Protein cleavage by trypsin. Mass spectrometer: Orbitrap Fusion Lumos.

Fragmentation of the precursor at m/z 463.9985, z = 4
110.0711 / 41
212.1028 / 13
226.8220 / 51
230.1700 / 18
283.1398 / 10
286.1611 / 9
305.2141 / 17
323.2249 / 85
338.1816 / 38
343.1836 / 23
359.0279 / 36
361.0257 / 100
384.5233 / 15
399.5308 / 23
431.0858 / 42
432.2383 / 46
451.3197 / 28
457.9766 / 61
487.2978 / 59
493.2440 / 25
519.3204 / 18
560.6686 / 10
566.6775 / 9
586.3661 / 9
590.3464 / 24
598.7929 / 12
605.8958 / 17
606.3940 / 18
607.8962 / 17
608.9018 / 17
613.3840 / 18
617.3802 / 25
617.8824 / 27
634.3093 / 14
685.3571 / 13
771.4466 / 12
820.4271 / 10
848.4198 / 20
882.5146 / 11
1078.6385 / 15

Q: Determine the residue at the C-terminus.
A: That is arginine (R).

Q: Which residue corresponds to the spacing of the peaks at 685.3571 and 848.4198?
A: It works out to 163.0627, which fits tyrosine (Y) (residue mass 163.0633).

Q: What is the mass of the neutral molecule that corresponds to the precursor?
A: 1851.965 Da = 4 × (m/z − 1.00728).

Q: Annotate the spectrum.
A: 110.0711 (immonium H); 283.1398 (internal PNA); 286.1611 (b2 2+); 305.2141 (whole tag); 343.1836 (b3 2+); 399.5308 (b7 3+); 487.2978 (y5); 493.2440 (b5 2+); 586.3661 (y6); 598.7929 (b7 2+); 634.3093 (b8 2+); 685.3571 (b3); 771.4466 (y8); 820.4271 (a4); 848.4198 (b4)

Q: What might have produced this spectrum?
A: (tmtpro)-EHNYHPNAVAAGLR 99%